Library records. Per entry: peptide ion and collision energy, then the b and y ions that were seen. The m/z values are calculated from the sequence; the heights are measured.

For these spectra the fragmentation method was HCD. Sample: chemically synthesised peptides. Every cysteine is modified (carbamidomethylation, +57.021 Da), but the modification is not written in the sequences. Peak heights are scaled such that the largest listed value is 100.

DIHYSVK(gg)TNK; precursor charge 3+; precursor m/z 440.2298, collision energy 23
147.113 16 y1
229.118 10 b2
261.156 25 y2
302.674 40 y4^2+
308.640 9 b5^2+
352.208 7 y5^2+
362.203 100 y3
366.177 26 b3
395.725 5 y6^2+
477.256 13 y7^2+
479.243 45 b7^2+
529.241 18 b4
529.767 14 b8^2+
545.786 84 y8^2+
586.788 7 b9^2+
604.341 86 y4
616.273 68 b5
703.410 4 y5
715.341 25 b6
790.442 4 y6

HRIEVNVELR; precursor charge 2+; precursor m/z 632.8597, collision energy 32
175.119 49 y1
288.203 100 y2
294.167 19 b2
375.206 9 b6^2+
407.251 3 b3
424.741 9 b7^2+
429.738 1 y7^2+
489.262 17 b8^2+
516.314 3 y4
536.294 10 b4
545.804 4 b9^2+
564.330 12 y9^2+
630.357 4 y5
635.362 4 b5
729.425 15 y6
749.405 10 b6
848.474 10 b7
858.468 11 y7
971.552 42 y8
977.516 68 b8
1090.600 13 b9

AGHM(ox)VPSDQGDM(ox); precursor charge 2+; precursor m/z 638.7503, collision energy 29
166.053 78 y1
266.125 13 b3
281.080 31 y2
338.102 24 y3
406.174 8 b8^2+
413.160 42 b4
466.160 6 y4
470.203 6 b9^2+
498.714 5 b10^2+
512.229 100 b5
556.227 9 b11^2+
696.313 8 b7
765.272 47 y7
811.340 22 b8
939.399 22 b9
996.420 10 b10
1111.447 19 b11